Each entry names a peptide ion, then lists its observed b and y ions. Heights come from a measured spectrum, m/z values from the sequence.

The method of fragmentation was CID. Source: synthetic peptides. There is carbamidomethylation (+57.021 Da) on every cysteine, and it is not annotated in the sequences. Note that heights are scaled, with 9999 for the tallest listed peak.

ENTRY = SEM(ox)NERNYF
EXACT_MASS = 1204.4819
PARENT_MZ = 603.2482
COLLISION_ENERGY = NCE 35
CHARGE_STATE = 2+
217.082; 245 "b2" / 300.150; 139 "y4^2" / 329.150; 815 "y2" / 364.117; 167 "b3" / 382.156; 26 "b6^2" / 421.693; 82 "y6^2" / 439.177; 1040 "b7^2" / 443.193; 189 "y3" / 478.160; 197 "b4" / 495.211; 1727 "y7^2"
520.709; 9999 "b8^2" / 559.732; 162 "y8^2" / 599.294; 129 "y4" / 607.203; 17 "b5" / 728.336; 330 "y5" / 763.304; 911 "b6" / 842.379; 898 "y6" / 877.347; 1451 "b7" / 989.415; 842 "y7" / 1040.410; 1036 "b8"
1118.457; 5 "y8"

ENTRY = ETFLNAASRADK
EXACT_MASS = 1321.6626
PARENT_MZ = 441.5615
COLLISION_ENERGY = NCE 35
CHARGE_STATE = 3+
131.574; 7 "y2^2" / 147.113; 121 "y1" / 167.092; 11 "y3^2" / 231.098; 47 "b2" / 245.143; 102 "y4^2" / 262.140; 54 "y2" / 288.659; 420 "y5^2" / 324.177; 1220 "y6^2" / 333.177; 139 "y3" / 359.696; 4370 "y7^2"
378.166; 63 "b3" / 416.717; 9999 "y8^2" / 473.259; 5156 "y9^2" / 489.278; 35 "y4" / 491.250; 89 "b4" / 495.754; 38 "b9^2" / 531.272; 88 "b10^2" / 546.793; 1410 "y10^2" / 576.310; 177 "y5" / 597.317; 249 "y11^2"
605.293; 1752 "b5" / 647.347; 26 "y6" / 676.330; 10 "b6" / 718.384; 16 "y7" / 747.367; 270 "b7" / 834.399; 3 "b8"

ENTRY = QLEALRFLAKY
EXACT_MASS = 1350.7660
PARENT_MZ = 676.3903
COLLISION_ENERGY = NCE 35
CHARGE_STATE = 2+
242.150; 681 "b2" / 310.176; 3227 "y2" / 321.186; 7 "y5^2" / 356.211; 14 "b6^2" / 371.193; 1004 "b3" / 381.213; 2372 "y3" / 399.237; 51 "y6^2" / 442.230; 346 "b4" / 455.779; 147 "y7^2" / 486.287; 64 "b8^2"
491.298; 534 "y8^2" / 494.297; 363 "y4" / 521.806; 385 "b9^2" / 555.819; 1627 "y9^2" / 585.853; 2695 "b10^2" / 612.361; 1011 "y10^2" / 641.366; 1082 "y5" / 711.415; 1218 "b6" / 797.467; 2151 "y6" / 858.483; 767 "b7"
910.551; 1263 "y7" / 971.567; 5366 "b8" / 981.588; 2130 "y8" / 1042.604; 9999 "b9" / 1110.631; 3430 "y9" / 1170.699; 407 "b10" / 1223.715; 121 "y10"

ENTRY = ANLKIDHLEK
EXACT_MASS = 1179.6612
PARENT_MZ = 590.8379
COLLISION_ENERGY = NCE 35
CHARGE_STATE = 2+
186.087; 1682 "b2" / 276.155; 1182 "y2" / 299.171; 1429 "b3" / 321.166; 94 "y5^2" / 328.192; 79 "b6^2" / 389.239; 1312 "y3" / 396.722; 718 "b7^2" / 427.266; 790 "b4" / 441.756; 1184 "y7^2" / 453.264; 895 "b8^2"
498.298; 5502 "y8^2" / 517.785; 3623 "b9^2" / 526.298; 9999 "y4" / 540.350; 2583 "b5" / 555.319; 2413 "y9^2" / 641.325; 3974 "y5" / 655.377; 6440 "b6" / 754.409; 9384 "y6" / 792.436; 2147 "b7" / 882.504; 5366 "y7"
905.520; 4609 "b8" / 995.588; 1780 "y8" / 1034.563; 5058 "b9" / 1109.631; 33 "y9"

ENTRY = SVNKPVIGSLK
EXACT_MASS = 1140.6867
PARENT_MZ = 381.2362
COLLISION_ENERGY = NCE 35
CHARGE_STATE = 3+
147.113; 39 "y1" / 174.118; 5 "y3^2" / 187.108; 956 "b2" / 202.629; 42 "y4^2" / 215.126; 12 "b4^2" / 259.171; 535 "y5^2" / 260.197; 38 "y2" / 263.653; 26 "b5^2" / 301.151; 55 "b3" / 308.705; 12 "y6^2"
313.187; 284 "b6^2" / 347.229; 143 "y3" / 357.231; 106 "y7^2" / 369.729; 531 "b7^2" / 398.240; 55 "b8^2" / 404.250; 1518 "y4" / 421.279; 110 "y8^2" / 429.246; 29 "b4" / 478.300; 9999 "y9^2" / 498.298; 33 "b10^2"
517.334; 617 "y5" / 526.298; 25 "b5" / 527.835; 116 "y10^2" / 616.403; 38 "y6" / 625.367; 700 "b6" / 713.456; 246 "y7" / 738.451; 28 "b7" / 795.472; 1 "b8" / 882.504; 3 "b9"

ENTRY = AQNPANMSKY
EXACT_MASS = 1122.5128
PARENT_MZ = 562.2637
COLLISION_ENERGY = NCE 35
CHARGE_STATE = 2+
182.081; 696 "y1" / 200.103; 3669 "b2" / 310.176; 1084 "y2" / 314.146; 2673 "b3" / 321.649; 12 "y5^2" / 357.168; 7 "y6^2" / 397.208; 1902 "y3" / 405.694; 125 "y7^2" / 411.199; 140 "b4" / 462.716; 1715 "y8^2"
471.727; 735 "b9^2" / 482.236; 1135 "b5" / 526.745; 570 "y9^2" / 528.249; 1609 "y4" / 596.279; 1277 "b6" / 642.292; 1456 "y5" / 713.329; 360 "y6" / 727.319; 1300 "b7" / 810.381; 9145 "y7" / 814.351; 1523 "b8"
924.424; 9999 "y8" / 942.446; 1066 "b9" / 1052.483; 3 "y9"

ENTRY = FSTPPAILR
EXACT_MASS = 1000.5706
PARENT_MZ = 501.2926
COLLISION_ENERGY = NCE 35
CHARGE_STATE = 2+
175.119; 565 "y1" / 235.108; 1753 "b2" / 236.666; 8 "y4^2" / 285.192; 485 "y5^2" / 288.203; 1725 "y2" / 333.719; 9511 "y6^2" / 336.155; 934 "b3" / 384.242; 7861 "y7^2" / 401.287; 1030 "y3" / 427.758; 275 "y8^2"
433.208; 91 "b4" / 472.324; 709 "y4" / 530.261; 471 "b5" / 569.377; 2402 "y5" / 601.298; 183 "b6" / 666.430; 9999 "y6" / 714.382; 944 "b7" / 767.477; 4619 "y7" / 827.466; 258 "b8" / 854.509; 509 "y8"

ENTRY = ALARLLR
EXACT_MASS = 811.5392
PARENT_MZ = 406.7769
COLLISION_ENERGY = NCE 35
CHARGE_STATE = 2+
175.119; 7470 "y1" / 185.128; 2724 "b2" / 256.166; 341 "b3" / 263.179; 43 "b5^2" / 279.198; 626 "y4^2" / 288.203; 1417 "y2" / 314.716; 1651 "y5^2" / 319.721; 123 "b6^2" / 371.258; 1147 "y6^2" / 401.287; 2685 "y3"
412.267; 1215 "b4" / 525.351; 1887 "b5" / 557.388; 214 "y4" / 628.425; 632 "y5" / 638.435; 9999 "b6" / 741.509; 44 "y6"